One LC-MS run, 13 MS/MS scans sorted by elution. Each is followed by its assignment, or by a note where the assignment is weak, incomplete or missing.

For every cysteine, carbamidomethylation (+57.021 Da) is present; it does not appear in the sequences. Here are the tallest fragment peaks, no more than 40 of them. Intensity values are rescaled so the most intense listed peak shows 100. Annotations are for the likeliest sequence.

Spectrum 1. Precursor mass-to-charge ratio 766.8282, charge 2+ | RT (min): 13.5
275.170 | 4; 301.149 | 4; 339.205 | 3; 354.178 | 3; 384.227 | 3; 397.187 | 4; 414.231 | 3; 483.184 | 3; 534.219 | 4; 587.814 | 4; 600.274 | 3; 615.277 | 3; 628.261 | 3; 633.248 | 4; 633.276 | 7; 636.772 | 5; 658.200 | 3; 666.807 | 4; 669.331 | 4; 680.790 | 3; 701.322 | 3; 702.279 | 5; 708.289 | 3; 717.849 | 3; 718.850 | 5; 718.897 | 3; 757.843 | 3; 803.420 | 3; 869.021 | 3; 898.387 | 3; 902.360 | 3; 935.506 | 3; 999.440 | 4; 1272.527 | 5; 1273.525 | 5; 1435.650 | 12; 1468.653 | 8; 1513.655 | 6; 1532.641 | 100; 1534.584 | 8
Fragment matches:
y3 +GAK: 275.170
y8: 898.387
y9 +T: 999.440
y12 +TGD: 1272.527
y12²⁺: 636.772
b5: 534.219
y12-NH3²⁺: 628.261
p-H3PO4²⁺: 717.849
p: 1532.641
y12 iso1: 1273.525
Match: LM(+15.99)TGDTY(+79.97)TAHAGAK
Match probability: 0.85
Also possible: other [0.15]

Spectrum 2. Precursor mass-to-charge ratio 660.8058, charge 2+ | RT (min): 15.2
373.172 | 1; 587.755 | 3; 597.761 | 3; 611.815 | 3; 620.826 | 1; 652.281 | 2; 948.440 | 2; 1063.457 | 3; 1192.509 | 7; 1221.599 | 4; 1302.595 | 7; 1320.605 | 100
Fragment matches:
y7: 948.440
y8 +D: 1063.457
y9 +E: 1192.509
b3 +KED: 373.172
b9²⁺: 587.755
p-H3PO4²⁺: 611.815
p: 1320.605
Match: KEDMTY(+79.97)AVRK
Match probability: 0.85
Also possible: other [0.15]

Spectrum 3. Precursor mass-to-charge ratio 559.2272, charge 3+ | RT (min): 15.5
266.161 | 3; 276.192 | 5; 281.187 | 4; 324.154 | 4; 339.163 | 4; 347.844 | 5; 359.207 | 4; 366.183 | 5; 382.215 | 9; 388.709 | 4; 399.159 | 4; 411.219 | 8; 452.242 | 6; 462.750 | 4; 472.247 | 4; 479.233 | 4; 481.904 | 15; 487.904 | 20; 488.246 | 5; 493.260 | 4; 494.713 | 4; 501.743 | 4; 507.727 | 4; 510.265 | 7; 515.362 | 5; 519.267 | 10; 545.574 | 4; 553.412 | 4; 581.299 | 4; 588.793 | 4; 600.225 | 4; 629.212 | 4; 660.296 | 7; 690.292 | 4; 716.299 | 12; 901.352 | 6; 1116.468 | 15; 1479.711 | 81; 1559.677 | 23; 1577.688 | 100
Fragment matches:
y5: 629.212
b2 +HK: 266.161
y6-H3PO4: 660.296
y11-H3PO4²⁺: 600.225
b7-H3PO4²⁺: 382.215
b10-H3PO4: 1116.468
b13-H3PO4²⁺: 716.299
Match: HKLTVS(+79.97)DGES(+79.97)GEEK
Match probability: 0.60
Also possible: HKLT(+79.97)VSDGES(+79.97)GEEK [0.25]

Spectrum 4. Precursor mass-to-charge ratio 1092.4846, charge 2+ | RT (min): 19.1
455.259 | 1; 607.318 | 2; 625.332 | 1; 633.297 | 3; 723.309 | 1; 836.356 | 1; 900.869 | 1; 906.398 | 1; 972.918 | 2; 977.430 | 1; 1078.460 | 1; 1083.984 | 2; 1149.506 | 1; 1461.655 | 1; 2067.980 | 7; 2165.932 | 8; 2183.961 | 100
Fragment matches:
y6: 633.297
y9 +ASD: 906.398
y10 +A: 977.430
y11 +T: 1078.460
y12 +A: 1149.506
y15 +PTN: 1461.655
y18²⁺ +AST(+79.97): 900.869
b5: 455.259
b7 +ST(+79.97): 723.309
b7-H3PO4: 625.332
p-NH3²⁺: 1083.984
p: 2183.961
Match: IQAAAST(+79.97)PTNATAASDANTGDR
Match probability: 0.50
Also possible: IQAAAS(+79.97)TPTNATAASDANTGDR [0.40]

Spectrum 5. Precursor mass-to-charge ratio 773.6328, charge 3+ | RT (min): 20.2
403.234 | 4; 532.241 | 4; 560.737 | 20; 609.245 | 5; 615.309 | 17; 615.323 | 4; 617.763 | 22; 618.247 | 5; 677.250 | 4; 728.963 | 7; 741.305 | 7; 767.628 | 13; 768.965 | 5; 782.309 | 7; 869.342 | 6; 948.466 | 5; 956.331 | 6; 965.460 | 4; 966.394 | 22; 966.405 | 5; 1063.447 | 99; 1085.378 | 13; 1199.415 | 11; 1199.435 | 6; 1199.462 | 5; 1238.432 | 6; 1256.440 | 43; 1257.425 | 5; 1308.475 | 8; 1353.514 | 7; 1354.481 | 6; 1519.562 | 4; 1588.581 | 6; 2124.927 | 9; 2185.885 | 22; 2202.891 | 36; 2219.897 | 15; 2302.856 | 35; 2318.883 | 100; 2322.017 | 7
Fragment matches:
y3 +LDR: 403.234
y5 +PD: 615.309
y6 +S(+79.97): 782.309
y7 +S: 869.342
y8 +P: 966.394
y9 +P: 1063.447
y10²⁺ +G: 560.737
y11²⁺ +N: 617.763
b8: 956.331
b9 +E: 1085.378
b10 +N: 1199.415
b11 +G: 1256.440
b12 +P: 1353.514
b12²⁺: 677.250
y9-H3PO4: 965.460
y11-NH3²⁺: 609.245
b11-H2O: 1238.432
b14-H2O: 1519.562
p-H2O³⁺: 767.628
p: 2318.883
Match: TEARSS(+79.97)DEENGPPSS(+79.97)PDLDR
Match probability: 0.35
Also possible: TEARS(+79.97)SDEENGPPSS(+79.97)PDLDR [0.30]; T(+79.97)EARSSDEENGPPSS(+79.97)PDLDR [0.25]

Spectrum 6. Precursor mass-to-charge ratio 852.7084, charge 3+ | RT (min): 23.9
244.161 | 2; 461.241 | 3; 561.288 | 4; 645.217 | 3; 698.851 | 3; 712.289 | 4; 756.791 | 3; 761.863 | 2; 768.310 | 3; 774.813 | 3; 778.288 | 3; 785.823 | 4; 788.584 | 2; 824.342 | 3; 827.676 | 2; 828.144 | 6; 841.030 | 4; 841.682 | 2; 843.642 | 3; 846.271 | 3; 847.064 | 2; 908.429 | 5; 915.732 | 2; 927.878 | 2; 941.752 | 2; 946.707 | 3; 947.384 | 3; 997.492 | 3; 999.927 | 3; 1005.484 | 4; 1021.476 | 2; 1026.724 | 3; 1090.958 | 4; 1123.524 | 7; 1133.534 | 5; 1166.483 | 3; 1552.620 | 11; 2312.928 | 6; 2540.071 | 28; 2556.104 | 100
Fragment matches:
y2 +PK: 244.161
y5 +TTD: 561.288
y10: 1133.534
b8: 908.429
b10 +TN: 1123.524
b12²⁺ +GY(+79.97): 712.289
b13 +E: 1552.620
b20: 2312.928
b13-NH3²⁺: 768.310
b19-NH3²⁺: 1090.958
p: 2556.104
Match: KPLHADMDTNGY(+79.97)ETDNLTTDPK
Match probability: 0.90
Also possible: n/a

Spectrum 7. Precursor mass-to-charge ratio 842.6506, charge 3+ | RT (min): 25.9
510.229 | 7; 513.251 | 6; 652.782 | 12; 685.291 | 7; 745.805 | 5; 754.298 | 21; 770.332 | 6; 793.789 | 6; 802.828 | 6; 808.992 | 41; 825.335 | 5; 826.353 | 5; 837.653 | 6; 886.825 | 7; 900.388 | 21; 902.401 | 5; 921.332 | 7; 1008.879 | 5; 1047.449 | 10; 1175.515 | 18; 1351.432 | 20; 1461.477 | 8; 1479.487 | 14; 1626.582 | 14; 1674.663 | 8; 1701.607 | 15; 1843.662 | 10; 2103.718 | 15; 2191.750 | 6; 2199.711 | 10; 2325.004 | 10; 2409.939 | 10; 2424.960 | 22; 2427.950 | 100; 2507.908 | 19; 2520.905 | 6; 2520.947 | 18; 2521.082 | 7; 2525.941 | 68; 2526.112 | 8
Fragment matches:
y4: 510.229
y6 +DE: 754.298
y7 +A: 825.335
y11: 1351.432
y12 +Q: 1479.487
y13 +F: 1626.582
y15²⁺ +SQ: 921.332
y17 +DY(+79.97): 2199.711
b5: 685.291
b7 +SQ: 900.388
b8 +F: 1047.449
b9 +Q: 1175.515
b10²⁺ +E: 652.782
b12²⁺ +S(+79.97)D: 793.789
b13 +D: 1701.607
b14²⁺ +A: 886.825
b16²⁺ +DE: 1008.879
y12-H2O: 1461.477
b14-H3PO4: 1674.663
p: 2525.941
Match: KVVDY(+79.97)SQFQES(+79.97)DDADEDYGR
Match probability: 0.99
Also possible: n/a

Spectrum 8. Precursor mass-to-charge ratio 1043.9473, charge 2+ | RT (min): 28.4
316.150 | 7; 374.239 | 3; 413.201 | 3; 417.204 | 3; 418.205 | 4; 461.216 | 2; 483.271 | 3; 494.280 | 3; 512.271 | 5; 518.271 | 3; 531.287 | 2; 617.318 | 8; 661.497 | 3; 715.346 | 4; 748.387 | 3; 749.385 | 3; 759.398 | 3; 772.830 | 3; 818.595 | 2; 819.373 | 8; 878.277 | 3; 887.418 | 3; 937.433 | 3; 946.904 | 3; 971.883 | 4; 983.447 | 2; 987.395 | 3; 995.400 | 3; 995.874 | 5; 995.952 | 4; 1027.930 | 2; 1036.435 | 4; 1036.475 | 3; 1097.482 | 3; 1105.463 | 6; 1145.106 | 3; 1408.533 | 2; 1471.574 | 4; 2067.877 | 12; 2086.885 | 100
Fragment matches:
y3 +NLK: 374.239
y7: 748.387
y9 +NY(+79.97): 1105.463
b3 +VDT: 316.150
b4 +T: 417.204
b6 +LS: 617.318
b8 +DS: 819.373
b5-H2O: 512.271
b12-H2O: 1408.533
p: 2086.885
Match: VDTTLSDSYNY(+79.97)SGTENLK
Match probability: 0.85
Also possible: other [0.15]

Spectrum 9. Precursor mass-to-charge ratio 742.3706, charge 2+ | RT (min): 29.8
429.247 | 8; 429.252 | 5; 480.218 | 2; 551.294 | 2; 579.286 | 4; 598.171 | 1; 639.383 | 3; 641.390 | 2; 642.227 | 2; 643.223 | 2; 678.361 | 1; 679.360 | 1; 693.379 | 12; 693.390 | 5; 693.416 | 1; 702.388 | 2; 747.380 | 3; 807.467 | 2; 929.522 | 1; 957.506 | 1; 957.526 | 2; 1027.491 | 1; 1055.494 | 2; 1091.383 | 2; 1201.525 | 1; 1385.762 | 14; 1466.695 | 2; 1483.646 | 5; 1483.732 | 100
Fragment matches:
y4: 429.247
y6 +PI: 639.383
b4: 480.218
b5 +V: 579.286
b6 +V: 678.361
b9 +S(+79.97)PI: 1055.494
y8-H3PO4: 807.467
b7-H3PO4: 747.380
b9-H3PO4: 957.506
a5: 551.294
p-H3PO4²⁺: 693.379
p: 1483.732
Match: HNLDVVS(+79.97)PIPANK
Match probability: 0.90
Also possible: n/a

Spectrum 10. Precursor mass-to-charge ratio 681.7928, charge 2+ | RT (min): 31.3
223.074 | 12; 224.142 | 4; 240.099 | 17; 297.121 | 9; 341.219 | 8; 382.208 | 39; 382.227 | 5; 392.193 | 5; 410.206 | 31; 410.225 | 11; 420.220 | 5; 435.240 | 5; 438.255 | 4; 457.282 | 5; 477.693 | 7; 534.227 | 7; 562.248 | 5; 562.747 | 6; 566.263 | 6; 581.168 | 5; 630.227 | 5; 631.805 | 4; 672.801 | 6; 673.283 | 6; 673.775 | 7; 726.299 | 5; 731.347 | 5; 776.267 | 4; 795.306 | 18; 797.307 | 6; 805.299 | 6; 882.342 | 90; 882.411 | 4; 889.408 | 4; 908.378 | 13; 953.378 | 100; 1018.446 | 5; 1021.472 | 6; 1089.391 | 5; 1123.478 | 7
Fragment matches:
y5: 795.306
y6 +S: 882.342
y7 +A: 953.378
y9 +GL: 1123.478
y9²⁺: 562.248
b2 +(-17.03)-QQ: 240.099
b3 +G: 297.121
b4 +L: 410.206
b7 +ASY: 731.347
b9 +DY(+79.97): 1089.391
b2-NH3: 223.074
b4-H2O: 392.193
a4: 382.208
p-NH3²⁺: 673.283
y9²⁺ iso1: 562.747
Match: (-17.03)-QQGLASYDY(+79.97)VR
Match probability: 0.55
Also possible: (-17.03)-QQGLASY(+79.97)DYVR [0.45]

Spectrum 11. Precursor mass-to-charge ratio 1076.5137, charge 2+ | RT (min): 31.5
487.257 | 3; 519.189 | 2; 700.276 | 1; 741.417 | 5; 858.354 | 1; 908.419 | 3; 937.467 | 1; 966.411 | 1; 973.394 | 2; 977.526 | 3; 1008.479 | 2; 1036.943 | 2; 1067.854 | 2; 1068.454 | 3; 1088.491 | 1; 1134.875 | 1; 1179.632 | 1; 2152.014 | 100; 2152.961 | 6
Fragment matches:
y3 +Y(+79.97)EK: 519.189
y6 +PEL: 858.354
y7 +D: 973.394
y15²⁺: 908.419
b7: 741.417
b11: 1179.632
p: 2152.014
Match: HAQPPPIPVQNDPELY(+79.97)EK
Match probability: 0.90
Also possible: n/a

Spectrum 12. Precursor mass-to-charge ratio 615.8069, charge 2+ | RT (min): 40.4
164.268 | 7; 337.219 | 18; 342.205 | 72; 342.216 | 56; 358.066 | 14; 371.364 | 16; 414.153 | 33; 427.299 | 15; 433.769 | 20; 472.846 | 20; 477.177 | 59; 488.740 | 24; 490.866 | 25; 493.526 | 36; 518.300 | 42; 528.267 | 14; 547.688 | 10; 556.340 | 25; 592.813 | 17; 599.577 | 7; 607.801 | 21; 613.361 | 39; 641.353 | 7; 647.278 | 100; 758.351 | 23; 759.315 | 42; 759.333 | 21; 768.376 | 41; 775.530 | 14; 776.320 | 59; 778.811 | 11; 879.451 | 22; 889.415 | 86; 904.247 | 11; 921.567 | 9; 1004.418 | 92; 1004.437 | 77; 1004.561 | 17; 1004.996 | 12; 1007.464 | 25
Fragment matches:
y3 +Y(+79.97)SK: 477.177
y5 +GL: 647.278
y6 +E: 776.320
y7 +I: 889.415
y8 +D: 1004.437
b3 +LLD: 342.205
b6 +IEG: 641.353
a6: 613.361
Match: LLDIEGLY(+79.97)SK
Match probability: 0.99
Also possible: n/a

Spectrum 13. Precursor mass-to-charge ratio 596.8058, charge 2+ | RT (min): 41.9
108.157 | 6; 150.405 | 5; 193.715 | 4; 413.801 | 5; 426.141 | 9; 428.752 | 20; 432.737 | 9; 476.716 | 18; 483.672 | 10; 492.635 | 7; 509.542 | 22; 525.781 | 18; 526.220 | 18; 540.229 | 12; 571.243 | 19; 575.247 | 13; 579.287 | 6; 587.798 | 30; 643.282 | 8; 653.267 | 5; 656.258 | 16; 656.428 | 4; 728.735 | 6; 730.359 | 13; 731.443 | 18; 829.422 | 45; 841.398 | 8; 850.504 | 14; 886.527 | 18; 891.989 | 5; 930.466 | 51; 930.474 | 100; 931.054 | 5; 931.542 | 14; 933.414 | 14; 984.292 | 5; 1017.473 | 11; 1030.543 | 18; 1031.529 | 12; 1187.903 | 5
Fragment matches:
y5: 730.359
y6 +V: 829.422
y7 +T: 930.466
b7: 933.414
p-H2O²⁺: 587.798
Match: YVTVY(+79.97)NLIK
Match probability: 0.99
Also possible: n/a

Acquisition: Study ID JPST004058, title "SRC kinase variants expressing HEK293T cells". The sample material stems from Homo sapiens. Lysate digested with EasyPep Mini kit; phosphopeptides enriched with High-Select TiO2 kit; LC-MS/MS. Protein digestion was performed with trypsin.